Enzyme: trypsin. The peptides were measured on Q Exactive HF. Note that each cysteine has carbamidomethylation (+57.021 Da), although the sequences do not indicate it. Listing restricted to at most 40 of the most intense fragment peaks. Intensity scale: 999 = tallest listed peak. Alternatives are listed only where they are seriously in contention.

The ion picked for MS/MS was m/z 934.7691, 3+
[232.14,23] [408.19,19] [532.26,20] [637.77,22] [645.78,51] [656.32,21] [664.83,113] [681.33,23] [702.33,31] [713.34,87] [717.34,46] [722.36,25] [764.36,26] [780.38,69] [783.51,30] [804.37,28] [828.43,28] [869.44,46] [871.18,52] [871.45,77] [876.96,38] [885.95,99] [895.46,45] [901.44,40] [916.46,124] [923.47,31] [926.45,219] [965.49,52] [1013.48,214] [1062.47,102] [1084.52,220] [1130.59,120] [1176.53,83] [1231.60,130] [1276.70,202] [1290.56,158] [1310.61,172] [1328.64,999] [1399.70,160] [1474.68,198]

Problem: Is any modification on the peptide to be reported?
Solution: None to report.

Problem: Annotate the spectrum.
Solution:
y2 232.14
b12(2+) 645.78
y6 656.32
y14(2+) 664.83
b13(2+) 702.33
y7 713.34
b7 717.34
b8 804.37
y9 869.44
y10 926.45
y11 1013.48
b10 1062.47
y12 1084.52
b11 1176.53
y13 1231.60
b12 1290.56
y14-H2O 1310.61
y14 1328.64
y15 1399.70
b14 1474.68

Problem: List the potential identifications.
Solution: KADSSVESEENNLAPFASGGVGTHADGR
Reliability: 0.99